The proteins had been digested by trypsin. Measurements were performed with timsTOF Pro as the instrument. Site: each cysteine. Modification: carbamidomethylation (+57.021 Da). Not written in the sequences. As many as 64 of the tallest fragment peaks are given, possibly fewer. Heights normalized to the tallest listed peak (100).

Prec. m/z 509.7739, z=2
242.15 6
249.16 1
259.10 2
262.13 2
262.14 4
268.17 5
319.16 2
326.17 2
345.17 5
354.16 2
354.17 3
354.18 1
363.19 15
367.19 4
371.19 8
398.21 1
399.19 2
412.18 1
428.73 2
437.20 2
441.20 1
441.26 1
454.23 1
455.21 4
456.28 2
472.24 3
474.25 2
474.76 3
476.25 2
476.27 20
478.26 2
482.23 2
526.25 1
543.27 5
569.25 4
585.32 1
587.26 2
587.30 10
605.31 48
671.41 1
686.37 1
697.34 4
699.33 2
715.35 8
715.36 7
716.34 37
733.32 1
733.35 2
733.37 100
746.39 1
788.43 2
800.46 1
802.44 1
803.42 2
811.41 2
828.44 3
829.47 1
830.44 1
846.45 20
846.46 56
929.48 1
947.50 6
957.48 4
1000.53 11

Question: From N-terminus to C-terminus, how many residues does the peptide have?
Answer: 9 amino acid residues.

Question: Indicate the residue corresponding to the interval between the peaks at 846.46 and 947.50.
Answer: Taking the difference yields 101.04, in agreement with threonine (T), residue mass 101.05.

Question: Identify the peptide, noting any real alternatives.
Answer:
* ATIQELTDK - 0.99

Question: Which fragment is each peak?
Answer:
y2 262.14
b3-H2O 268.17
y3-H2O 345.17
y3 363.19
y6(2+) 367.19
internal IQE 371.19
internal TIQE 472.24
y8(2+) 474.25
y4 476.27
b5-NH3 526.25
b5 543.27
y5-H2O 587.30
y5 605.31
y6-H2O 715.36
y6-NH3 716.34
y6 733.37
y7-H2O 828.44
y7 846.46
y8 947.50

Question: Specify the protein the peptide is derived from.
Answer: Nonspecific lipid-transfer protein (CCNA_02337, A0A0H3CBU0), residues 2 to 10.